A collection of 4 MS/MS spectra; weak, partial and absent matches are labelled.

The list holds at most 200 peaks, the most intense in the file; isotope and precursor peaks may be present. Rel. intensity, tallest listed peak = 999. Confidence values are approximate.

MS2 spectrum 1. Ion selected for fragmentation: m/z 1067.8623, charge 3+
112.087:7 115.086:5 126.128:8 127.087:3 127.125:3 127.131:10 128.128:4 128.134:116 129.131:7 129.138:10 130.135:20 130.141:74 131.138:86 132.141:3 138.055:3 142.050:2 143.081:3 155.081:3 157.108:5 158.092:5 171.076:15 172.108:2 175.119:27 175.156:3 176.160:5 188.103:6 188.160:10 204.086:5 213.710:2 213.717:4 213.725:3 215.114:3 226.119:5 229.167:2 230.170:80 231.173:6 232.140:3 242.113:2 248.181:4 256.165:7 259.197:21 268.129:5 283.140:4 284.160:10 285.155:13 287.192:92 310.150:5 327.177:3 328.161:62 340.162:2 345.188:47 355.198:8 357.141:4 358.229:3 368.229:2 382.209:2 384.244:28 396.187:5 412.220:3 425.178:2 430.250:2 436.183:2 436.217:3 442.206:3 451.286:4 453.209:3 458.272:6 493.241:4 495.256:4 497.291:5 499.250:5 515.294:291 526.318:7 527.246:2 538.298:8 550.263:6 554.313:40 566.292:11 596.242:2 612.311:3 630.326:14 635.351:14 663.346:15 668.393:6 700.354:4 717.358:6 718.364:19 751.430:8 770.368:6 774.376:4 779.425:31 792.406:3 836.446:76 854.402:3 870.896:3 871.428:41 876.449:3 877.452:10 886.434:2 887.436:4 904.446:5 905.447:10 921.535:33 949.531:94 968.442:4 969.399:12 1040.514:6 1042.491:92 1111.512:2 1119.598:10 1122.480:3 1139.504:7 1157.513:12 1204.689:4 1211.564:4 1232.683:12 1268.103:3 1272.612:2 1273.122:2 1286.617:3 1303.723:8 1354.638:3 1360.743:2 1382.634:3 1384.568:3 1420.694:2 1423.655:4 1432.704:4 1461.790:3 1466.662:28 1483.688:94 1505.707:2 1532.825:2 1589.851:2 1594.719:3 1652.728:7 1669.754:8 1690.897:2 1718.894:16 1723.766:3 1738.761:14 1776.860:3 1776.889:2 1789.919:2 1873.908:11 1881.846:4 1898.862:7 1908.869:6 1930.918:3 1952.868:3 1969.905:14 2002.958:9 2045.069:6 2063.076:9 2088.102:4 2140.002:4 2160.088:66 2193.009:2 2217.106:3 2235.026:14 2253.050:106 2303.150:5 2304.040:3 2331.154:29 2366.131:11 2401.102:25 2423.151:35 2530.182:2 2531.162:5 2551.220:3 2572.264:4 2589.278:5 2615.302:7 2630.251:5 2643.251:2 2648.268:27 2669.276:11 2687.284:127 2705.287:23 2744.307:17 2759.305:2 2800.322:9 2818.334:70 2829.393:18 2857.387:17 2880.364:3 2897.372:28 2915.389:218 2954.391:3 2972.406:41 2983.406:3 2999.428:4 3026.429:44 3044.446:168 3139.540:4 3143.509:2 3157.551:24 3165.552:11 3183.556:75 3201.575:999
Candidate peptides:
  [TMT6plex]-GPP[Oxidation]GPQGLP[Oxidation]GLAGTAGEP[Oxidation]GRDGNPGSDGLP[Oxidation]GR, probability 75%
Fragment matches: {"112.087": "R-NH3 immonium", "126.128": "reporter ion", "127.087": "int. GP-CO", "127.125": "reporter ion", "127.131": "reporter ion", "128.128": "reporter ion", "128.134": "reporter ion", "129.131": "reporter ion", "129.138": "reporter ion", "130.135": "reporter ion", "130.141": "reporter ion", "131.138": "reporter ion", "132.141": "reporter ion isotope", "143.081": "int. P[Oxidation]G-CO", "155.081": "int. GP", "157.108": "y1-H2O+", "158.092": "y1-NH3+", "171.076": "int. P[Oxidation]G", "175.119": "y1+", "215.114": "y2-NH3+", "226.119": "int. PQ", "230.170": "whole tag", "231.173": "whole tag isotope", "232.140": "y2+", "242.113": "int. PGS", "259.197": "a1+", "268.129": "int. PP[Oxidation]G", "283.140": "int. GPQ", "284.160": "int. GLP[Oxidation]", "287.192": "b1+", "327.177": "y3-H2O+", "328.161": "y3-NH3+", "340.162": "int. GPQG", "345.188": "y3+", "355.198": "int. P[Oxidation]GLA", "357.141": "int. GEP[Oxidation]G", "384.244": "b2+", "396.187": "int. P[Oxidation]GPQ", "412.220": "int. QGLP[Oxidation]", "436.217": "y9++", "442.206": "int. P[Oxidation]GRD", "453.209": "int. P[Oxidation]GPQG", "458.272": "y4+", "493.241": "y10++", "497.291": "b3+", "515.294": "y5+", "526.318": "a4+", "527.246": "int. PGSDGL", "550.263": "int. PP[Oxidation]GPQG", "554.313": "b4+", "566.292": "int. P[Oxidation]GPQGL", "612.311": "y6-H2O+", "630.326": "y6+", "717.358": "y7+", "751.430": "a6+", "774.376": "y8+", "779.425": "b6+", "836.446": "b7+", "854.402": "y9-NH3+", "870.896": "y18++", "871.428": "y9+", "921.535": "a8+", "949.531": "b8+", "968.442": "y10-NH3+", "1042.491": "y11+", "1119.598": "b10+", "1139.504": "y12-H2O+", "1157.513": "y12+", "1204.689": "a11+", "1232.683": "b11+", "1303.723": "b12+", "1360.743": "b13+", "1420.694": "b29-NH3++", "1461.790": "b14+", "1466.662": "y15-NH3+", "1483.688": "y15+", "1505.707": "b31-NH3++", "1532.825": "b15+", "1589.851": "b16+", "1594.719": "y16-H2O+", "1652.728": "y17-NH3+", "1669.754": "y17+", "1690.897": "a17+", "1718.894": "b17+", "1723.766": "y18-NH3+", "1881.846": "y20-NH3+", "1898.862": "y20+", "1952.868": "y21-NH3+", "1969.905": "y21+", "2045.069": "b20+", "2140.002": "y23+", "2160.088": "b21+", "2217.106": "b22+", "2235.026": "y24-H2O+", "2253.050": "y24+", "2303.150": "a23+", "2331.154": "b23+", "2366.131": "y25+", "2423.151": "y26+", "2551.220": "y27+", "2572.264": "b26+", "2630.251": "y28-H2O+", "2648.268": "y28+", "2669.276": "b27-H2O+", "2687.284": "b27+", "2705.287": "y29+", "2744.307": "b28+", "2800.322": "y30-H2O+", "2818.334": "y30+", "2829.393": "a29+", "2857.387": "b29+", "2897.372": "y31-H2O+", "2915.389": "y31+", "3201.575": "p+"}

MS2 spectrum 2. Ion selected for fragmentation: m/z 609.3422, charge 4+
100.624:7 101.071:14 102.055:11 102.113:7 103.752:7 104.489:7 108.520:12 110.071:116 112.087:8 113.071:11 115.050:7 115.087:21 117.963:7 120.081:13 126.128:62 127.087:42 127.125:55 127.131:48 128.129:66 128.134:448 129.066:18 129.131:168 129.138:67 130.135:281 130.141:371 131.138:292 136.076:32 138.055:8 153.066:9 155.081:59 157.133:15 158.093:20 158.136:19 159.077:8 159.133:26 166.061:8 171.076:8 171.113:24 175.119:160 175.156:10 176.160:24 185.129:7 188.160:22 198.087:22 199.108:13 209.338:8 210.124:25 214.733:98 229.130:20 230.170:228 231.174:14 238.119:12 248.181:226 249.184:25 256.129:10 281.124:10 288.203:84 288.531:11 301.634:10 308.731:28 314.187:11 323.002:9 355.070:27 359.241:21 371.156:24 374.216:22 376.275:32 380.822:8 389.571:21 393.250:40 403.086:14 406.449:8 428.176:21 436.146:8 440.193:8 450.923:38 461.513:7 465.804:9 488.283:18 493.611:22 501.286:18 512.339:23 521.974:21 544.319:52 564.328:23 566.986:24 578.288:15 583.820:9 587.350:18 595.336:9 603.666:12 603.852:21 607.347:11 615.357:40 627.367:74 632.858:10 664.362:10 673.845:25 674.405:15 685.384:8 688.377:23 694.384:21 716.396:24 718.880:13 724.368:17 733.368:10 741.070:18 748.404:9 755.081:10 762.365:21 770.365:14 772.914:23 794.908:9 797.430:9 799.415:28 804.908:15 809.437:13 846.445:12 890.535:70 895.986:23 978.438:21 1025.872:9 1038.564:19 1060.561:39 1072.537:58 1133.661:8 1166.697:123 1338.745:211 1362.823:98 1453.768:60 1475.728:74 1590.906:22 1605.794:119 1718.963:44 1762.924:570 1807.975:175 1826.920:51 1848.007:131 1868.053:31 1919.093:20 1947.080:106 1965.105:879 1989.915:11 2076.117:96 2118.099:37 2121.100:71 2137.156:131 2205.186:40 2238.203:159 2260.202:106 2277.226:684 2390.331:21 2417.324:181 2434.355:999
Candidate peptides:
  [TMT6plex]-TK[TMT6plex]SN[Deamidated]K[TMT6plex]DGGNQEVEIAR, probability 90%
Monoisotopic mass: 2433.3432 Da; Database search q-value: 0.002
Fragment matches: {"101.071": "Q immonium", "102.055": "E immonium", "112.087": "R-NH3 immonium", "126.128": "reporter ion", "127.125": "reporter ion", "127.131": "reporter ion", "128.129": "reporter ion", "128.134": "reporter ion", "129.131": "reporter ion", "129.138": "reporter ion", "130.135": "reporter ion", "130.141": "reporter ion", "131.138": "reporter ion", "158.093": "y1-NH3+", "175.119": "y1+", "229.130": "y2-NH3+", "230.170": "whole tag", "231.174": "whole tag isotope", "359.241": "y3+", "488.283": "y4+", "587.350": "y5+", "716.396": "y6+", "772.914": "y12++", "890.535": "b4+", "1038.564": "b13++", "1072.537": "y10+", "1362.823": "b6+", "1590.906": "b9+", "1718.963": "b10+", "1848.007": "b11+", "1919.093": "a12+", "1947.080": "b12+", "2076.117": "b13+", "2434.355": "p+"}

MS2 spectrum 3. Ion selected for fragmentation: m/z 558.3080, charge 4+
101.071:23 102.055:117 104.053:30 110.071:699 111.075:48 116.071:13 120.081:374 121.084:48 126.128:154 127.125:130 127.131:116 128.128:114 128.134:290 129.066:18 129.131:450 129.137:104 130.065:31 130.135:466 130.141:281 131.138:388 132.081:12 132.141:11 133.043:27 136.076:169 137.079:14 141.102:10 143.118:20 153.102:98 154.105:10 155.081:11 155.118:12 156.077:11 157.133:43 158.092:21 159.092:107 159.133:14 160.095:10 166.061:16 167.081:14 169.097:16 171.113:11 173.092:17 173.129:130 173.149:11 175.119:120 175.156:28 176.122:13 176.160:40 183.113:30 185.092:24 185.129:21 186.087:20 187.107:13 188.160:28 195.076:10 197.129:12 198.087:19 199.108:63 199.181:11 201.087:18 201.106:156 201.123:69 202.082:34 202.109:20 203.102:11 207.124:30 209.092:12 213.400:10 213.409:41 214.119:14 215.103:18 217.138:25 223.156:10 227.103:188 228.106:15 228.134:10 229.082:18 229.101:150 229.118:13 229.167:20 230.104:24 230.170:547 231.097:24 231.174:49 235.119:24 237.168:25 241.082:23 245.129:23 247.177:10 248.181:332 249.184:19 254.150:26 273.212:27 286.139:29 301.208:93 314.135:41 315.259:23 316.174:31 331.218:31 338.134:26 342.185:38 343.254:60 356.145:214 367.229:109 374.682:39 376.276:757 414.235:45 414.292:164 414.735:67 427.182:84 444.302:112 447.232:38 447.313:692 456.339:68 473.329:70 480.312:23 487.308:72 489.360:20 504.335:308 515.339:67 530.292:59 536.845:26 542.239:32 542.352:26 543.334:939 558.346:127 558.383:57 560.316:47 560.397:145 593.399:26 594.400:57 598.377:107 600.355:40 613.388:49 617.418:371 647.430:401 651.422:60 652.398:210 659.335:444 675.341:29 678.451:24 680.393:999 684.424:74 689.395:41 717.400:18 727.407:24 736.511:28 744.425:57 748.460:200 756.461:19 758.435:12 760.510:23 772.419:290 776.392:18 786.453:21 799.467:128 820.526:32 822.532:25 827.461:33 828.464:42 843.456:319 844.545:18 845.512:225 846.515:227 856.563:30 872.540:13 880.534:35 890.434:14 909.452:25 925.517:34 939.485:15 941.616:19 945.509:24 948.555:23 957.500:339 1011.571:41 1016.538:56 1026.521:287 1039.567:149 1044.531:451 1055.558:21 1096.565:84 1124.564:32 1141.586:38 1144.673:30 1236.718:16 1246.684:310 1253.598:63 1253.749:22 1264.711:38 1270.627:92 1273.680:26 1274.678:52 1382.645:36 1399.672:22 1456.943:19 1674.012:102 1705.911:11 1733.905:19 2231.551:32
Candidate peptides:
  [TMT6plex]-HYEIANSPEEAISLAK[TMT6plex], probability 99%
Monoisotopic mass: 2229.2047 Da; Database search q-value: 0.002
Fragment matches: {"102.055": "E immonium", "110.071": "H immonium", "111.075": "H immonium isotope", "126.128": "reporter ion", "127.125": "reporter ion", "127.131": "reporter ion", "128.128": "reporter ion", "128.134": "reporter ion", "129.131": "reporter ion", "129.137": "reporter ion", "130.135": "reporter ion", "130.141": "reporter ion", "131.138": "reporter ion", "132.141": "reporter ion isotope", "136.076": "Y immonium", "137.079": "Y immonium isotope", "230.170": "whole tag", "231.174": "whole tag isotope", "314.135": "int. SPE", "338.134": "int. PEE-H2O", "356.145": "int. PEE", "367.229": "b1+", "376.276": "y1+", "427.182": "int. PEEA", "447.313": "y2+", "530.292": "b2+", "560.397": "y3+", "647.430": "y4+", "659.335": "b3+", "744.425": "a4+", "760.510": "y5+", "772.419": "b4+", "786.453": "y13++", "843.456": "b5+", "939.485": "b6-H2O+", "957.500": "b6+", "1016.538": "a7+", "1026.521": "b7-H2O+", "1044.531": "b7+", "1124.564": "b8-NH3+", "1141.586": "b8+", "1253.598": "b9-NH3+", "1270.627": "b9+", "1382.645": "b10-NH3+", "1399.672": "b10+"}

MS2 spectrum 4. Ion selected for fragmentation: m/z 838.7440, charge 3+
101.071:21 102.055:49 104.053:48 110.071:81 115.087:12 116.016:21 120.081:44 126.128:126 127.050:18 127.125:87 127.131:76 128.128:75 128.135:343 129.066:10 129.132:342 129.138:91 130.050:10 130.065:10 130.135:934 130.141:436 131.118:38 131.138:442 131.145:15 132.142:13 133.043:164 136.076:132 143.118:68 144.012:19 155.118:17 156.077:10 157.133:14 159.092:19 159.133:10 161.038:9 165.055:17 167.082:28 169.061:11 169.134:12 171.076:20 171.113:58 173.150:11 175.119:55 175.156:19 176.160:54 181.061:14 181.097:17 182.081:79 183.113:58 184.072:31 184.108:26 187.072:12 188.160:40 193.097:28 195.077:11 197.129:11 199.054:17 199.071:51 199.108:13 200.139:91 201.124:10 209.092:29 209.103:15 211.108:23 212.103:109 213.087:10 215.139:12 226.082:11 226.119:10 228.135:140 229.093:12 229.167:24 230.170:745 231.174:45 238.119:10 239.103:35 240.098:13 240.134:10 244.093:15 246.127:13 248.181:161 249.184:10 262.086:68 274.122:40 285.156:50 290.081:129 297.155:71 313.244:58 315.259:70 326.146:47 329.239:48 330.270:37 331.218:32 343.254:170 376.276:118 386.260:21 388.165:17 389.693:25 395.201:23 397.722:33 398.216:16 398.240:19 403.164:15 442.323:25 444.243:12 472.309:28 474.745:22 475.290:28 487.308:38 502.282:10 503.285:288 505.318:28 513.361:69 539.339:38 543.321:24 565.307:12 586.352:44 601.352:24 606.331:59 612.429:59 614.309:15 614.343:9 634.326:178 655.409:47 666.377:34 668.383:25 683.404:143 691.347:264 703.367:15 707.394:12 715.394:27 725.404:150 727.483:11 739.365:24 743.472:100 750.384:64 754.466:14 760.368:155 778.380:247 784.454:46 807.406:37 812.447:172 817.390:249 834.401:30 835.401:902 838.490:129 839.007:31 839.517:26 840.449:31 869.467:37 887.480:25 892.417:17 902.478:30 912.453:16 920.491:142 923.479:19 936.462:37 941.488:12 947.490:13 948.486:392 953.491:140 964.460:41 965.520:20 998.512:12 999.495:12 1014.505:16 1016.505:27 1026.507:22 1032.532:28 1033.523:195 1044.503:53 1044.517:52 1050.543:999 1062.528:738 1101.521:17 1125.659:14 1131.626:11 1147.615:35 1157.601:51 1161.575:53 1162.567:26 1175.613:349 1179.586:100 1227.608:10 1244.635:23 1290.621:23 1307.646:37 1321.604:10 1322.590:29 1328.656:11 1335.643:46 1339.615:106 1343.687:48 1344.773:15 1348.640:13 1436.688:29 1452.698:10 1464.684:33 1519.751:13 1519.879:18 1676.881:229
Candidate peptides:
  [TMT6plex]-LC[Carbamidomethyl]MGSGLNLC[Carbamidomethyl]EPNNK[TMT6plex]EGY, probability 99%
Monoisotopic mass: 2513.2118 Da; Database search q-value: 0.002
Fragment matches: {"102.055": "E immonium", "104.053": "M immonium", "126.128": "reporter ion", "127.125": "reporter ion", "127.131": "reporter ion", "128.128": "reporter ion", "128.135": "reporter ion", "129.132": "reporter ion", "129.138": "reporter ion", "130.135": "reporter ion", "130.141": "reporter ion", "131.138": "reporter ion", "131.145": "reporter ion", "132.142": "reporter ion isotope", "133.043": "C(cam) immonium", "136.076": "Y immonium", "143.118": "int. GL-CO", "169.061": "int. EG-H2O", "171.113": "int. GL", "182.081": "y1+", "184.108": "int. PN-CO", "187.072": "int. EG", "200.139": "int. LN-CO", "212.103": "int. PN", "228.135": "int. LN", "229.093": "int. NN", "230.170": "whole tag", "231.174": "whole tag isotope", "239.103": "y2+", "246.127": "int. LC[Carbamidomethyl]-CO", "262.086": "int. C[Carbamidomethyl]E-CO", "274.122": "int. LC[Carbamidomethyl]", "285.156": "int. GLN", "290.081": "int. C[Carbamidomethyl]E", "315.259": "a1+", "326.146": "int. PNN", "343.254": "b1+", "388.165": "int. NLC[Carbamidomethyl]", "398.240": "int. GLNL", "403.164": "int. LC[Carbamidomethyl]E", "472.309": "int. NK[TMT6plex]", "475.290": "a2+", "487.308": "int. K[TMT6plex]E", "503.285": "b2+", "586.352": "int. NNK[TMT6plex]", "601.352": "int. NK[TMT6plex]E", "606.331": "a3+", "634.326": "b3+", "683.404": "int. PNNK[TMT6plex]", "691.347": "b4+", "707.394": "y4-H2O+", "715.394": "int. NNK[TMT6plex]E", "725.404": "y4+", "750.384": "a5+", "760.368": "b5-H2O+", "778.380": "b5+", "807.406": "a6+", "812.447": "int. PNNK[TMT6plex]E", "817.390": "b6-H2O+", "835.401": "b6+", "869.467": "int. PNNK[TMT6plex]EG", "912.453": "y14++", "920.491": "a7+", "936.462": "y6-NH3+", "948.486": "b7+", "953.491": "y6+", "1032.532": "y7-H2O+", "1033.523": "y7-NH3+", "1044.517": "b8-H2O+", "1050.543": "y7+", "1062.528": "b8+", "1147.615": "a9+", "1157.601": "b9-H2O+", "1161.575": "y8-H2O+", "1175.613": "b9+", "1179.586": "y8+", "1307.646": "a10+", "1321.604": "y9-H2O+", "1322.590": "y9-NH3+", "1335.643": "b10+", "1339.615": "y9+", "1436.688": "a11+", "1452.698": "y10+", "1464.684": "b11+"}

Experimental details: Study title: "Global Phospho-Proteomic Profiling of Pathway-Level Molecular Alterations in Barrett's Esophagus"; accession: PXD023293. This one is from Homo sapiens. Cleavage enzyme: trypsin. Spectra from Q Exactive HF-X. The software merged each recognised isotope cluster into one peak at charge 1.